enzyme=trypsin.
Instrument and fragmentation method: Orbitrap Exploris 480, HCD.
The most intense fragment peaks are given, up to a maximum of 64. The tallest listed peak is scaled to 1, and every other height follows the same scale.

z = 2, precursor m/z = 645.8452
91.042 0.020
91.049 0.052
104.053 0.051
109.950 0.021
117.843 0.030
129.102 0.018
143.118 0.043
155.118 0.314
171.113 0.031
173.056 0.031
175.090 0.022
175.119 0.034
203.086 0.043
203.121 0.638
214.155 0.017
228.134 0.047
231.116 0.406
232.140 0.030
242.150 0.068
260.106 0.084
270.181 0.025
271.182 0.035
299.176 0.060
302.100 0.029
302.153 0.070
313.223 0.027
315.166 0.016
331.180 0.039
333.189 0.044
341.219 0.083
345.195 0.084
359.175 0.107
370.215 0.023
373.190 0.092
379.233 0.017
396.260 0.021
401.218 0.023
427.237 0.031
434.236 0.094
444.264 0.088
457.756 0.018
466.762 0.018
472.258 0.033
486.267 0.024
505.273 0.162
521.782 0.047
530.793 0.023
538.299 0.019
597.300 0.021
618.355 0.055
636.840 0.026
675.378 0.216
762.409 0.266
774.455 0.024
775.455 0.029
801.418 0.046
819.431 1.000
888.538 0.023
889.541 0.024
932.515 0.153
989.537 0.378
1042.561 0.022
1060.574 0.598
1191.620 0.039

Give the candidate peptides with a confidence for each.
VMAGLGSGLATTGR (confident, 99%)

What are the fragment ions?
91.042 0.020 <unassigned>
91.049 0.052 <unassigned>
104.053 0.051 <immonium M>
109.950 0.021 <unassigned>
117.843 0.030 <unassigned>
129.102 0.018 <unassigned>
143.118 0.043 <GL-CO internal>
155.118 0.314 <unassigned>
171.113 0.031 <GL internal>
173.056 0.031 <unassigned>
175.090 0.022 <MA-CO internal>
175.119 0.034 <y1>
203.086 0.043 <MA internal>
203.121 0.638 <a2>
214.155 0.017 <unassigned>
228.134 0.047 <GLG internal>
231.116 0.406 <b2>
232.140 0.030 <y2>
242.150 0.068 <AGL internal>
260.106 0.084 <MAG internal>
270.181 0.025 <unassigned>
271.182 0.035 <unassigned>
299.176 0.060 <unassigned>
302.100 0.029 <unassigned>
302.153 0.070 <b3>
313.223 0.027 <unassigned>
315.166 0.016 <GLGS internal>
331.180 0.039 <a4>
333.189 0.044 <y3>
341.219 0.083 <unassigned>
345.195 0.084 <unassigned>
359.175 0.107 <b4>
370.215 0.023 <unassigned>
373.190 0.092 <MAGL internal>
379.233 0.017 <unassigned>
396.260 0.021 <unassigned>
401.218 0.023 <y9-H2O++>
427.237 0.031 <unassigned>
434.236 0.094 <y4>
444.264 0.088 <a5>
457.756 0.018 <y10-H2O++>
466.762 0.018 <y10++>
472.258 0.033 <b5>
486.267 0.024 <y11-H2O++>
505.273 0.162 <y5>
521.782 0.047 <y12-H2O++>
530.793 0.023 <y12++>
538.299 0.019 <unassigned>
597.300 0.021 <unassigned>
618.355 0.055 <y6>
636.840 0.026 <p-H2O++>
675.378 0.216 <y7>
762.409 0.266 <y8>
774.455 0.024 <unassigned>
775.455 0.029 <unassigned>
801.418 0.046 <y9-H2O>
819.431 1.000 <y9>
888.538 0.023 <unassigned>
889.541 0.024 <unassigned>
932.515 0.153 <y10>
989.537 0.378 <y11>
1042.561 0.022 <y12-H2O>
1060.574 0.598 <y12>
1191.620 0.039 <y13>

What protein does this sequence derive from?
Ppx/GppA phosphatase (Pden_1303, A1B1L4), residues 61 to 74.

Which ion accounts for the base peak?
m/z 819.431 is due to y9, that is, the last 9 residues (GSGLATTGR), charge 1+.